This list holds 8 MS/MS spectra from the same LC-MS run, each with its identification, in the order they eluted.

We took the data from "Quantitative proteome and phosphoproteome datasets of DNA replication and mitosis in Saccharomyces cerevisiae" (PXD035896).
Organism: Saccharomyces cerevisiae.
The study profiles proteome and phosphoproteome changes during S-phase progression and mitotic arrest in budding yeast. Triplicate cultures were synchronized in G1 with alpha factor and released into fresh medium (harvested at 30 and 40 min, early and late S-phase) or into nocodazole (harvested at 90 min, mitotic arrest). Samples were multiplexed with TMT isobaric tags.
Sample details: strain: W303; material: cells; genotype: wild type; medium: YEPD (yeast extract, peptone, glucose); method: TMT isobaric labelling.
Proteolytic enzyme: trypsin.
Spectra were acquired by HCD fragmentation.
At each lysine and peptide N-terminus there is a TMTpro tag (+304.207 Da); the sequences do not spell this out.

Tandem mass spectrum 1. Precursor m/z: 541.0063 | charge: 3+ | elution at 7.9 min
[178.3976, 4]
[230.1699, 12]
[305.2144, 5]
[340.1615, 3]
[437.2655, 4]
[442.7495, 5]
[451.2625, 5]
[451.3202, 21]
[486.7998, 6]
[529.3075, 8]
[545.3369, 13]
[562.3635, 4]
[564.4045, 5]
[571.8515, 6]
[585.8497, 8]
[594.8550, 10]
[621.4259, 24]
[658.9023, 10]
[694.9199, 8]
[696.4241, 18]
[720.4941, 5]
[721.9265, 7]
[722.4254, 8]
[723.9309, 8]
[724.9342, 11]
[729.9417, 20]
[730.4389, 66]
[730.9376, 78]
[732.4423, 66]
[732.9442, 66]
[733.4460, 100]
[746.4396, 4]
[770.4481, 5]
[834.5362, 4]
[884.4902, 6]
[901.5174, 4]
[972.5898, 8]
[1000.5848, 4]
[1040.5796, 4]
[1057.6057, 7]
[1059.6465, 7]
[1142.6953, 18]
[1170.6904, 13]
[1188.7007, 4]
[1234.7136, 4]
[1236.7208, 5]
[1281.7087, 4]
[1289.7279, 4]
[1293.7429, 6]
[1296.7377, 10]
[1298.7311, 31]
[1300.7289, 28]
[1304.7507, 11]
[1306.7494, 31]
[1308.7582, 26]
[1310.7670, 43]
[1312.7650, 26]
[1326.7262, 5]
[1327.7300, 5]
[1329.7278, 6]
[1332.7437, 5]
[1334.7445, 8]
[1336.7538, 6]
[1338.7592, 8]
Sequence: TRPQNVGIK
Certainty: firm, 99%
PTMs: only the fixed ones; Explained intensity: 19%
Assignments:
[178.3976, 4] [unassigned]
[230.1699, 12] [unassigned]
[305.2144, 5] [tag ion]
[340.1615, 3] [unassigned]
[437.2655, 4] [unassigned]
[442.7495, 5] [b5-NH3^2+]
[451.2625, 5] [b5^2+]
[451.3202, 21] [y1]
[486.7998, 6] [unassigned]
[529.3075, 8] [b7^2+]
[545.3369, 13] [b2-NH3]
[562.3635, 4] [b2]
[564.4045, 5] [y2]
[571.8515, 6] [unassigned]
[585.8497, 8] [b8^2+]
[594.8550, 10] [unassigned]
[621.4259, 24] [y3]
[658.9023, 10] [unassigned]
[694.9199, 8] [unassigned]
[696.4241, 18] [unassigned]
[720.4941, 5] [y4]
[721.9265, 7] [unassigned]
[722.4254, 8] [unassigned]
[723.9309, 8] [unassigned]
[724.9342, 11] [unassigned]
[729.9417, 20] [unassigned]
[730.4389, 66] [unassigned]
[730.9376, 78] [unassigned]
[732.4423, 66] [unassigned]
[732.9442, 66] [unassigned]
[733.4460, 100] [unassigned]
[746.4396, 4] [unassigned]
[770.4481, 5] [b4-NH3]
[834.5362, 4] [y5]
[884.4902, 6] [b5-NH3]
[901.5174, 4] [b5]
[972.5898, 8] [a6]
[1000.5848, 4] [b6]
[1040.5796, 4] [b7-NH3]
[1057.6057, 7] [b7]
[1059.6465, 7] [y7]
[1142.6953, 18] [a8]
[1170.6904, 13] [b8]
[1188.7007, 4] [unassigned]
[1234.7136, 4] [unassigned]
[1236.7208, 5] [unassigned]
[1281.7087, 4] [unassigned]
[1289.7279, 4] [unassigned]
[1293.7429, 6] [unassigned]
[1296.7377, 10] [unassigned]
[1298.7311, 31] [unassigned]
[1300.7289, 28] [unassigned]
[1304.7507, 11] [unassigned]
[1306.7494, 31] [unassigned]
[1308.7582, 26] [unassigned]
[1310.7670, 43] [unassigned]
[1312.7650, 26] [unassigned]
[1326.7262, 5] [unassigned]
[1327.7300, 5] [unassigned]
[1329.7278, 6] [unassigned]
[1332.7437, 5] [unassigned]
[1334.7445, 8] [unassigned]
[1336.7538, 6] [unassigned]
[1338.7592, 8] [unassigned]

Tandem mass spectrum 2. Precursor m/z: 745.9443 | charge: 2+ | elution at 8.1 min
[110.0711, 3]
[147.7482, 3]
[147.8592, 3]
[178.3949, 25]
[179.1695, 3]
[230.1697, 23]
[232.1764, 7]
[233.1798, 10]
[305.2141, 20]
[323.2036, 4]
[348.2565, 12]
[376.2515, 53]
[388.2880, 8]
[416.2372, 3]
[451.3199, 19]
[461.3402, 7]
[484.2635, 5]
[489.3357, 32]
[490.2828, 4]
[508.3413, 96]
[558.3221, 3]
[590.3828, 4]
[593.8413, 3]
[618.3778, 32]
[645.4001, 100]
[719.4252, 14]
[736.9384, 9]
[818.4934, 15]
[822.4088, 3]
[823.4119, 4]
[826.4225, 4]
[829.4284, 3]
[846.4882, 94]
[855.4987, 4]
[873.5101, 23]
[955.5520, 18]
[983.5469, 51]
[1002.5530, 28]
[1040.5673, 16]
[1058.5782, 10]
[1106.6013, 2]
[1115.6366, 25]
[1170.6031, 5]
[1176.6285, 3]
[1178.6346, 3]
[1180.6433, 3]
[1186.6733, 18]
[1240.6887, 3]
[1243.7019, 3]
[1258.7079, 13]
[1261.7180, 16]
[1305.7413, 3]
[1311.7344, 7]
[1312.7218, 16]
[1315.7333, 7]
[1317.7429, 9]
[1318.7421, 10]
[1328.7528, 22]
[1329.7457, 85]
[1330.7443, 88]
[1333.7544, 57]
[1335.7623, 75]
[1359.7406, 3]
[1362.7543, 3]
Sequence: AIEEVHGK
Certainty: firm, 99%
PTMs: only the fixed ones; Explained intensity: 53%
Assignments:
[110.0711, 3] [immonium H]
[147.7482, 3] [unassigned]
[147.8592, 3] [unassigned]
[178.3949, 25] [unassigned]
[179.1695, 3] [unassigned]
[230.1697, 23] [unassigned]
[232.1764, 7] [unassigned]
[233.1798, 10] [unassigned]
[305.2141, 20] [tag ion]
[323.2036, 4] [unassigned]
[348.2565, 12] [a1]
[376.2515, 53] [b1]
[388.2880, 8] [unassigned]
[416.2372, 3] [unassigned]
[451.3199, 19] [y1]
[461.3402, 7] [a2]
[484.2635, 5] [unassigned]
[489.3357, 32] [b2]
[490.2828, 4] [unassigned]
[508.3413, 96] [y2]
[558.3221, 3] [y7^2+]
[590.3828, 4] [a3]
[593.8413, 3] [unassigned]
[618.3778, 32] [b3]
[645.4001, 100] [y3]
[719.4252, 14] [unassigned]
[736.9384, 9] [precursor-H2O^2+]
[818.4934, 15] [a5]
[822.4088, 3] [unassigned]
[823.4119, 4] [unassigned]
[826.4225, 4] [unassigned]
[829.4284, 3] [unassigned]
[846.4882, 94] [b5]
[855.4987, 4] [y5-H2O]
[873.5101, 23] [y5]
[955.5520, 18] [a6]
[983.5469, 51] [b6]
[1002.5530, 28] [y6]
[1040.5673, 16] [b7]
[1058.5782, 10] [unassigned]
[1106.6013, 2] [unassigned]
[1115.6366, 25] [y7]
[1170.6031, 5] [unassigned]
[1176.6285, 3] [unassigned]
[1178.6346, 3] [unassigned]
[1180.6433, 3] [unassigned]
[1186.6733, 18] [unassigned]
[1240.6887, 3] [unassigned]
[1243.7019, 3] [unassigned]
[1258.7079, 13] [unassigned]
[1261.7180, 16] [unassigned]
[1305.7413, 3] [unassigned]
[1311.7344, 7] [unassigned]
[1312.7218, 16] [unassigned]
[1315.7333, 7] [unassigned]
[1317.7429, 9] [unassigned]
[1318.7421, 10] [unassigned]
[1328.7528, 22] [unassigned]
[1329.7457, 85] [unassigned]
[1330.7443, 88] [unassigned]
[1333.7544, 57] [unassigned]
[1335.7623, 75] [unassigned]
[1359.7406, 3] [unassigned]
[1362.7543, 3] [unassigned]

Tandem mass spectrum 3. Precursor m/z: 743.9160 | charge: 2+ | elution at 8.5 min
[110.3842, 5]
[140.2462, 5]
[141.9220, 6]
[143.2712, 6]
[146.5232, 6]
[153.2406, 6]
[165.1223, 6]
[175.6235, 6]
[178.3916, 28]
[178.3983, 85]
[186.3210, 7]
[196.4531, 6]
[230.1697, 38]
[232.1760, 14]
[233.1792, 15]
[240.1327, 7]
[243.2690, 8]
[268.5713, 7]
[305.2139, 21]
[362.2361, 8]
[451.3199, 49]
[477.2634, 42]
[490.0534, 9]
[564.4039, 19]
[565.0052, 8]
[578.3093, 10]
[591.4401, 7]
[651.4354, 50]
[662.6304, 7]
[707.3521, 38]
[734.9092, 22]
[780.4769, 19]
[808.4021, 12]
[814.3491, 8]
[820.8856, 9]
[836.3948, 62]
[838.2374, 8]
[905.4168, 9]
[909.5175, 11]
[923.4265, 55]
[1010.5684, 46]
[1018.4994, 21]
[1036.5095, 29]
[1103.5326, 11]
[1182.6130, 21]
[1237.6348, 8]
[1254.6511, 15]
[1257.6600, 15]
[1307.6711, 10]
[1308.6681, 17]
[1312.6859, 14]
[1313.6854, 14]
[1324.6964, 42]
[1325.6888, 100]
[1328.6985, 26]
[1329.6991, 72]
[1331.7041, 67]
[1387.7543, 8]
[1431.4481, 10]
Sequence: GDTEESLK
Certainty: firm, 99%
PTMs: only the fixed ones; Explained intensity: 41%
Assignments:
[110.3842, 5] [unassigned]
[140.2462, 5] [unassigned]
[141.9220, 6] [unassigned]
[143.2712, 6] [unassigned]
[146.5232, 6] [unassigned]
[153.2406, 6] [unassigned]
[165.1223, 6] [unassigned]
[175.6235, 6] [unassigned]
[178.3916, 28] [unassigned]
[178.3983, 85] [unassigned]
[186.3210, 7] [unassigned]
[196.4531, 6] [unassigned]
[230.1697, 38] [unassigned]
[232.1760, 14] [unassigned]
[233.1792, 15] [unassigned]
[240.1327, 7] [unassigned]
[243.2690, 8] [unassigned]
[268.5713, 7] [unassigned]
[305.2139, 21] [tag ion]
[362.2361, 8] [b1]
[451.3199, 49] [y1]
[477.2634, 42] [b2]
[490.0534, 9] [unassigned]
[564.4039, 19] [y2]
[565.0052, 8] [unassigned]
[578.3093, 10] [b3]
[591.4401, 7] [unassigned]
[651.4354, 50] [y3]
[662.6304, 7] [unassigned]
[707.3521, 38] [b4]
[734.9092, 22] [precursor-H2O^2+]
[780.4769, 19] [y4]
[808.4021, 12] [a5]
[814.3491, 8] [unassigned]
[820.8856, 9] [unassigned]
[836.3948, 62] [b5]
[838.2374, 8] [unassigned]
[905.4168, 9] [b6-H2O]
[909.5175, 11] [y5]
[923.4265, 55] [b6]
[1010.5684, 46] [y6]
[1018.4994, 21] [b7-H2O]
[1036.5095, 29] [b7]
[1103.5326, 11] [unassigned]
[1182.6130, 21] [unassigned]
[1237.6348, 8] [unassigned]
[1254.6511, 15] [unassigned]
[1257.6600, 15] [unassigned]
[1307.6711, 10] [unassigned]
[1308.6681, 17] [unassigned]
[1312.6859, 14] [unassigned]
[1313.6854, 14] [unassigned]
[1324.6964, 42] [unassigned]
[1325.6888, 100] [unassigned]
[1328.6985, 26] [unassigned]
[1329.6991, 72] [unassigned]
[1331.7041, 67] [unassigned]
[1387.7543, 8] [unassigned]
[1431.4481, 10] [unassigned]

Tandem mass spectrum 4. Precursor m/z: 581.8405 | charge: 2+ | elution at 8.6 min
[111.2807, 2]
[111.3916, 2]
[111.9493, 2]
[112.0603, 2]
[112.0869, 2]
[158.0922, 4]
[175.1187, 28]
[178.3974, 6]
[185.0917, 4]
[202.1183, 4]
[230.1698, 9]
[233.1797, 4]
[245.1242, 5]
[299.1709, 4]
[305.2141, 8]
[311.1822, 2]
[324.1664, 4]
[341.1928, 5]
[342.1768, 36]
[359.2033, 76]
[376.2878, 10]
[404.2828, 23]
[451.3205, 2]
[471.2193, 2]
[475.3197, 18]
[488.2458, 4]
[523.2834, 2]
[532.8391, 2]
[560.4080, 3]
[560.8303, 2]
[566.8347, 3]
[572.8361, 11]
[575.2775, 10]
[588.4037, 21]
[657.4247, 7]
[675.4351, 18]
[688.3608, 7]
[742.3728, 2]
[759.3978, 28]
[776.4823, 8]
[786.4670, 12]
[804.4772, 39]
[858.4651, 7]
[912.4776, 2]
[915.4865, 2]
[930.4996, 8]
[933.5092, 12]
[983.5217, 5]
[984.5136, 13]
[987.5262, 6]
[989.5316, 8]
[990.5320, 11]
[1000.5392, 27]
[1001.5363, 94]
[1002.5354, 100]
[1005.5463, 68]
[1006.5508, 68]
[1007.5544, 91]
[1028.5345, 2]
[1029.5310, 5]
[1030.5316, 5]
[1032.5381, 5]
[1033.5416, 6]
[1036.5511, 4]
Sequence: VAISEPSR
Certainty: firm, 99%
PTMs: only the fixed ones; Explained intensity: 39%
Assignments:
[111.2807, 2] [unassigned]
[111.3916, 2] [unassigned]
[111.9493, 2] [unassigned]
[112.0603, 2] [unassigned]
[112.0869, 2] [immonium R-NH3]
[158.0922, 4] [y1-NH3]
[175.1187, 28] [y1]
[178.3974, 6] [unassigned]
[185.0917, 4] [unassigned]
[202.1183, 4] [unassigned]
[230.1698, 9] [unassigned]
[233.1797, 4] [unassigned]
[245.1242, 5] [y2-NH3]
[299.1709, 4] [unassigned]
[305.2141, 8] [tag ion]
[311.1822, 2] [unassigned]
[324.1664, 4] [unassigned]
[341.1928, 5] [y3-H2O]
[342.1768, 36] [y3-NH3]
[359.2033, 76] [y3]
[376.2878, 10] [a1]
[404.2828, 23] [b1]
[451.3205, 2] [unassigned]
[471.2193, 2] [y4-NH3]
[475.3197, 18] [b2]
[488.2458, 4] [y4]
[523.2834, 2] [unassigned]
[532.8391, 2] [unassigned]
[560.4080, 3] [a3]
[560.8303, 2] [unassigned]
[566.8347, 3] [unassigned]
[572.8361, 11] [precursor-H2O^2+]
[575.2775, 10] [y5]
[588.4037, 21] [b3]
[657.4247, 7] [b4-H2O]
[675.4351, 18] [b4]
[688.3608, 7] [y6]
[742.3728, 2] [y7-NH3]
[759.3978, 28] [y7]
[776.4823, 8] [a5]
[786.4670, 12] [b5-H2O]
[804.4772, 39] [b5]
[858.4651, 7] [unassigned]
[912.4776, 2] [unassigned]
[915.4865, 2] [unassigned]
[930.4996, 8] [unassigned]
[933.5092, 12] [unassigned]
[983.5217, 5] [unassigned]
[984.5136, 13] [unassigned]
[987.5262, 6] [unassigned]
[989.5316, 8] [unassigned]
[990.5320, 11] [unassigned]
[1000.5392, 27] [unassigned]
[1001.5363, 94] [unassigned]
[1002.5354, 100] [unassigned]
[1005.5463, 68] [unassigned]
[1006.5508, 68] [unassigned]
[1007.5544, 91] [unassigned]
[1028.5345, 2] [unassigned]
[1029.5310, 5] [unassigned]
[1030.5316, 5] [unassigned]
[1032.5381, 5] [unassigned]
[1033.5416, 6] [unassigned]
[1036.5511, 4] [unassigned]

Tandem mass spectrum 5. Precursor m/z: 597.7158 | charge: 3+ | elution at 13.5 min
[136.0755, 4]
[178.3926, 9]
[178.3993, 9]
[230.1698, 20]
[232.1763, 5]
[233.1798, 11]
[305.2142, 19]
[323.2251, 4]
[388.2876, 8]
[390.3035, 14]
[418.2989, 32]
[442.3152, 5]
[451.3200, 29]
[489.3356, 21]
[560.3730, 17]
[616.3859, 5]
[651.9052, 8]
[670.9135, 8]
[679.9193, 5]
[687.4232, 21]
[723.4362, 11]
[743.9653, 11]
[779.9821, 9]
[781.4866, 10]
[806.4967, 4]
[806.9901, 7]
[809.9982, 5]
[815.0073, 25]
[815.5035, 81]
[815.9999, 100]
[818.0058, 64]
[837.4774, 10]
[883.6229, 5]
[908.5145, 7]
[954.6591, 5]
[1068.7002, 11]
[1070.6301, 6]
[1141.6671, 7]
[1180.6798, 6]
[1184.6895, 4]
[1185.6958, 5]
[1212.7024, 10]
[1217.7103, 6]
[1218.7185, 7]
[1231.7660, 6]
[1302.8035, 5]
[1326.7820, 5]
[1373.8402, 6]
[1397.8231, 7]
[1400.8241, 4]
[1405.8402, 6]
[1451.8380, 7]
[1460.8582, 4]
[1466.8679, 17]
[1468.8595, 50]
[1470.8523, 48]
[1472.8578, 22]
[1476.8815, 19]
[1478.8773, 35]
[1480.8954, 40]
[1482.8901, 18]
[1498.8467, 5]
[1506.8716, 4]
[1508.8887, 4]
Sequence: IAAYNAKK
Certainty: firm, 99%
PTMs: only the fixed ones; Explained intensity: 25%
Assignments:
[136.0755, 4] [immonium Y]
[178.3926, 9] [unassigned]
[178.3993, 9] [unassigned]
[230.1698, 20] [unassigned]
[232.1763, 5] [unassigned]
[233.1798, 11] [unassigned]
[305.2142, 19] [tag ion]
[323.2251, 4] [unassigned]
[388.2876, 8] [unassigned]
[390.3035, 14] [a1]
[418.2989, 32] [b1]
[442.3152, 5] [y2^2+]
[451.3200, 29] [y1]
[489.3356, 21] [b2]
[560.3730, 17] [b3]
[616.3859, 5] [y5^2+]
[651.9052, 8] [y6^2+]
[670.9135, 8] [b7^2+]
[679.9193, 5] [unassigned]
[687.4232, 21] [y7^2+]
[723.4362, 11] [b4]
[743.9653, 11] [unassigned]
[779.9821, 9] [unassigned]
[781.4866, 10] [unassigned]
[806.4967, 4] [unassigned]
[806.9901, 7] [unassigned]
[809.9982, 5] [unassigned]
[815.0073, 25] [unassigned]
[815.5035, 81] [unassigned]
[815.9999, 100] [unassigned]
[818.0058, 64] [unassigned]
[837.4774, 10] [b5]
[883.6229, 5] [y2]
[908.5145, 7] [b6]
[954.6591, 5] [y3]
[1068.7002, 11] [y4]
[1070.6301, 6] [unassigned]
[1141.6671, 7] [unassigned]
[1180.6798, 6] [unassigned]
[1184.6895, 4] [unassigned]
[1185.6958, 5] [unassigned]
[1212.7024, 10] [unassigned]
[1217.7103, 6] [unassigned]
[1218.7185, 7] [unassigned]
[1231.7660, 6] [y5]
[1302.8035, 5] [y6]
[1326.7820, 5] [unassigned]
[1373.8402, 6] [y7]
[1397.8231, 7] [unassigned]
[1400.8241, 4] [unassigned]
[1405.8402, 6] [unassigned]
[1451.8380, 7] [unassigned]
[1460.8582, 4] [unassigned]
[1466.8679, 17] [unassigned]
[1468.8595, 50] [unassigned]
[1470.8523, 48] [unassigned]
[1472.8578, 22] [unassigned]
[1476.8815, 19] [unassigned]
[1478.8773, 35] [unassigned]
[1480.8954, 40] [unassigned]
[1482.8901, 18] [unassigned]
[1498.8467, 5] [unassigned]
[1506.8716, 4] [unassigned]
[1508.8887, 4] [unassigned]

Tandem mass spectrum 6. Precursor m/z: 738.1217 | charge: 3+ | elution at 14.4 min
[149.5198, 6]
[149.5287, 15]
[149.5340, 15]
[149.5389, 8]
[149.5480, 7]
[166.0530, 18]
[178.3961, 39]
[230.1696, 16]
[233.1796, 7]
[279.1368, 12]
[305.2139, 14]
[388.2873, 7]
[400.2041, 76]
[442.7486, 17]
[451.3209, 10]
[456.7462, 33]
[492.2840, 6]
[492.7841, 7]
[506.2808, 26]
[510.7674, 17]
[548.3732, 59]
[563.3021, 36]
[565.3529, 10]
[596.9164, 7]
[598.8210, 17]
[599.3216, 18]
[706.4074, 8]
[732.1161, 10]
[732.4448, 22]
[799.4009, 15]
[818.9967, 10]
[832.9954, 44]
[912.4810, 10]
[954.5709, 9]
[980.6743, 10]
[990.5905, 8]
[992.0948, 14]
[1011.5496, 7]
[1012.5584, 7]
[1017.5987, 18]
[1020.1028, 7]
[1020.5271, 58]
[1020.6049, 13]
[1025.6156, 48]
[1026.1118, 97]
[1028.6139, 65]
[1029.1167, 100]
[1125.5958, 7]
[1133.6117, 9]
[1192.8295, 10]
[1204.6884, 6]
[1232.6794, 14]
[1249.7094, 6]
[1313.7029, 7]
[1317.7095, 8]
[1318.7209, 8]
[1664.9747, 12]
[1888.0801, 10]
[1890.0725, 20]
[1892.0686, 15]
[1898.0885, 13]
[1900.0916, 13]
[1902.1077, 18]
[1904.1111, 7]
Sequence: VDRETDIVKPK
Certainty: firm, 99%
PTMs: only the fixed ones; Explained intensity: 25%
Assignments:
[149.5198, 6] [unassigned]
[149.5287, 15] [unassigned]
[149.5340, 15] [unassigned]
[149.5389, 8] [unassigned]
[149.5480, 7] [unassigned]
[166.0530, 18] [unassigned]
[178.3961, 39] [unassigned]
[230.1696, 16] [unassigned]
[233.1796, 7] [unassigned]
[279.1368, 12] [unassigned]
[305.2139, 14] [tag ion]
[388.2873, 7] [unassigned]
[400.2041, 76] [unassigned]
[442.7486, 17] [unassigned]
[451.3209, 10] [y1]
[456.7462, 33] [unassigned]
[492.2840, 6] [unassigned]
[492.7841, 7] [unassigned]
[506.2808, 26] [unassigned]
[510.7674, 17] [b6^2+]
[548.3732, 59] [y2]
[563.3021, 36] [unassigned]
[565.3529, 10] [y9^3+]
[596.9164, 7] [y5^2+]
[598.8210, 17] [unassigned]
[599.3216, 18] [unassigned]
[706.4074, 8] [unassigned]
[732.1161, 10] [precursor-H2O^3+]
[732.4448, 22] [precursor-NH3^3+]
[799.4009, 15] [unassigned]
[818.9967, 10] [unassigned]
[832.9954, 44] [b9^2+]
[912.4810, 10] [unassigned]
[954.5709, 9] [unassigned]
[980.6743, 10] [y3]
[990.5905, 8] [unassigned]
[992.0948, 14] [unassigned]
[1011.5496, 7] [unassigned]
[1012.5584, 7] [unassigned]
[1017.5987, 18] [unassigned]
[1020.1028, 7] [unassigned]
[1020.5271, 58] [b6]
[1020.6049, 13] [unassigned]
[1025.6156, 48] [unassigned]
[1026.1118, 97] [unassigned]
[1028.6139, 65] [unassigned]
[1029.1167, 100] [unassigned]
[1125.5958, 7] [unassigned]
[1133.6117, 9] [b7]
[1192.8295, 10] [y5]
[1204.6884, 6] [a8]
[1232.6794, 14] [b8]
[1249.7094, 6] [unassigned]
[1313.7029, 7] [unassigned]
[1317.7095, 8] [unassigned]
[1318.7209, 8] [unassigned]
[1664.9747, 12] [b9]
[1888.0801, 10] [unassigned]
[1890.0725, 20] [unassigned]
[1892.0686, 15] [unassigned]
[1898.0885, 13] [unassigned]
[1900.0916, 13] [unassigned]
[1902.1077, 18] [unassigned]
[1904.1111, 7] [unassigned]

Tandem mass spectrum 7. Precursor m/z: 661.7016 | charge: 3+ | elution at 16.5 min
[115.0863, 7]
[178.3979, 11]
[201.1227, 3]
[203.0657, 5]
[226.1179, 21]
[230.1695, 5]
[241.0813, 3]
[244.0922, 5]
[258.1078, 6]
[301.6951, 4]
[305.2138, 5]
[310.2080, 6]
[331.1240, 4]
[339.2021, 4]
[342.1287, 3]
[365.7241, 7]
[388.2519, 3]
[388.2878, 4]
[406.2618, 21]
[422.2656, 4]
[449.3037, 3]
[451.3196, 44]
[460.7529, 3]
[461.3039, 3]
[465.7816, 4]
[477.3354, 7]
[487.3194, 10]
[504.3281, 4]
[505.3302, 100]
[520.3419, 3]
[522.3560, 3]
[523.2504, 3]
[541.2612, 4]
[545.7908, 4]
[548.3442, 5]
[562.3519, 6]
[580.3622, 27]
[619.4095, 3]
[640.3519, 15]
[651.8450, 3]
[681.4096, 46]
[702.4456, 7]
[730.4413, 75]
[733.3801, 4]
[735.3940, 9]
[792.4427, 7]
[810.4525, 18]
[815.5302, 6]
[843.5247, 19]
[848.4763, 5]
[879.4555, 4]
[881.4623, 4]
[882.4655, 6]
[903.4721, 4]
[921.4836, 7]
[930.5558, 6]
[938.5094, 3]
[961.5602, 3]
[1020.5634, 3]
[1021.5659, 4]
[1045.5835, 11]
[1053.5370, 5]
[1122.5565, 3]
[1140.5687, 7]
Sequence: TVPQISDQETEK
Certainty: firm, 99%
PTMs: only the fixed ones; Explained intensity: 77%
Assignments:
[115.0863, 7] [unassigned]
[178.3979, 11] [unassigned]
[201.1227, 3] [internal IS]
[203.0657, 5] [internal SD]
[226.1179, 21] [internal PQ]
[230.1695, 5] [unassigned]
[241.0813, 3] [unassigned]
[244.0922, 5] [internal DQ]
[258.1078, 6] [internal QE]
[301.6951, 4] [unassigned]
[305.2138, 5] [tag ion]
[310.2080, 6] [unassigned]
[331.1240, 4] [internal SDQ]
[339.2021, 4] [internal PQI]
[342.1287, 3] [unassigned]
[365.7241, 7] [unassigned]
[388.2519, 3] [unassigned]
[388.2878, 4] [unassigned]
[406.2618, 21] [b1]
[422.2656, 4] [unassigned]
[449.3037, 3] [unassigned]
[451.3196, 44] [y1]
[460.7529, 3] [y5-H2O^2+]
[461.3039, 3] [unassigned]
[465.7816, 4] [unassigned]
[477.3354, 7] [a2]
[487.3194, 10] [b2-H2O]
[504.3281, 4] [unassigned]
[505.3302, 100] [b2]
[520.3419, 3] [unassigned]
[522.3560, 3] [unassigned]
[523.2504, 3] [unassigned]
[541.2612, 4] [internal PQISD]
[545.7908, 4] [unassigned]
[548.3442, 5] [unassigned]
[562.3519, 6] [y2-H2O]
[580.3622, 27] [y2]
[619.4095, 3] [unassigned]
[640.3519, 15] [unassigned]
[651.8450, 3] [unassigned]
[681.4096, 46] [y3]
[702.4456, 7] [a4]
[730.4413, 75] [b4]
[733.3801, 4] [unassigned]
[735.3940, 9] [unassigned]
[792.4427, 7] [y4-H2O]
[810.4525, 18] [y4]
[815.5302, 6] [a5]
[843.5247, 19] [b5]
[848.4763, 5] [unassigned]
[879.4555, 4] [unassigned]
[881.4623, 4] [unassigned]
[882.4655, 6] [unassigned]
[903.4721, 4] [unassigned]
[921.4836, 7] [y5-NH3]
[930.5558, 6] [b6]
[938.5094, 3] [y5]
[961.5602, 3] [unassigned]
[1020.5634, 3] [unassigned]
[1021.5659, 4] [unassigned]
[1045.5835, 11] [b7]
[1053.5370, 5] [y6]
[1122.5565, 3] [y7-H2O]
[1140.5687, 7] [y7]

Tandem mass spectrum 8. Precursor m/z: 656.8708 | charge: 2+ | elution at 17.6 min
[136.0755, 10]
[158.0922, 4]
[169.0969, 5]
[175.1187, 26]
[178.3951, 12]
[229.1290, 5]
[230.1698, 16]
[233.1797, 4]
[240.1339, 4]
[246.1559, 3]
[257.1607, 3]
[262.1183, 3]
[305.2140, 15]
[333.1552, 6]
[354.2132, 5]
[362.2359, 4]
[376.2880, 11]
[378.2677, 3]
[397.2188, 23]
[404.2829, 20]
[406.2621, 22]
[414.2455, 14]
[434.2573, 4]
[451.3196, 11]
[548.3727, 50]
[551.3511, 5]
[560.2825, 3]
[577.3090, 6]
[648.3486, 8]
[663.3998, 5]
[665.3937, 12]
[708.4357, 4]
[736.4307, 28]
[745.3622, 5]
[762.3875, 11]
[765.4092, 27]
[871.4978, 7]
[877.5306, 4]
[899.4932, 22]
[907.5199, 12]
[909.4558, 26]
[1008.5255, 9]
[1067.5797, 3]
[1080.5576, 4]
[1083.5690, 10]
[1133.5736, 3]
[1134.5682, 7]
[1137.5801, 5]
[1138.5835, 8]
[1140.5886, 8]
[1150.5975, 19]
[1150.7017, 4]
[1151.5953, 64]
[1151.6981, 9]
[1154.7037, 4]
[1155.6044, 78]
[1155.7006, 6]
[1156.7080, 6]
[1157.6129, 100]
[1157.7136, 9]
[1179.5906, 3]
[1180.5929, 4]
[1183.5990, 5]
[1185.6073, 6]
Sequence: VFNAYPAAR
Certainty: firm, 99%
PTMs: only the fixed ones; Explained intensity: 33%
Assignments:
[136.0755, 10] [immonium Y]
[158.0922, 4] [y1-NH3]
[169.0969, 5] [unassigned]
[175.1187, 26] [y1]
[178.3951, 12] [unassigned]
[229.1290, 5] [y2-NH3]
[230.1698, 16] [unassigned]
[233.1797, 4] [unassigned]
[240.1339, 4] [internal PAA]
[246.1559, 3] [y2]
[257.1607, 3] [unassigned]
[262.1183, 3] [unassigned]
[305.2140, 15] [tag ion]
[333.1552, 6] [internal FNA]
[354.2132, 5] [unassigned]
[362.2359, 4] [unassigned]
[376.2880, 11] [a1]
[378.2677, 3] [unassigned]
[397.2188, 23] [y4-NH3]
[404.2829, 20] [b1]
[406.2621, 22] [unassigned]
[414.2455, 14] [y4]
[434.2573, 4] [unassigned]
[451.3196, 11] [unassigned]
[548.3727, 50] [unassigned]
[551.3511, 5] [b2]
[560.2825, 3] [y5-NH3]
[577.3090, 6] [y5]
[648.3486, 8] [y6]
[663.3998, 5] [unassigned]
[665.3937, 12] [b3]
[708.4357, 4] [a4]
[736.4307, 28] [b4]
[745.3622, 5] [y7-NH3]
[762.3875, 11] [y7]
[765.4092, 27] [unassigned]
[871.4978, 7] [a5]
[877.5306, 4] [unassigned]
[899.4932, 22] [b5]
[907.5199, 12] [unassigned]
[909.4558, 26] [y8]
[1008.5255, 9] [unassigned]
[1067.5797, 3] [b7]
[1080.5576, 4] [unassigned]
[1083.5690, 10] [unassigned]
[1133.5736, 3] [unassigned]
[1134.5682, 7] [unassigned]
[1137.5801, 5] [unassigned]
[1138.5835, 8] [unassigned]
[1140.5886, 8] [unassigned]
[1150.5975, 19] [unassigned]
[1150.7017, 4] [unassigned]
[1151.5953, 64] [unassigned]
[1151.6981, 9] [unassigned]
[1154.7037, 4] [unassigned]
[1155.6044, 78] [unassigned]
[1155.7006, 6] [unassigned]
[1156.7080, 6] [unassigned]
[1157.6129, 100] [unassigned]
[1157.7136, 9] [unassigned]
[1179.5906, 3] [unassigned]
[1180.5929, 4] [unassigned]
[1183.5990, 5] [unassigned]
[1185.6073, 6] [unassigned]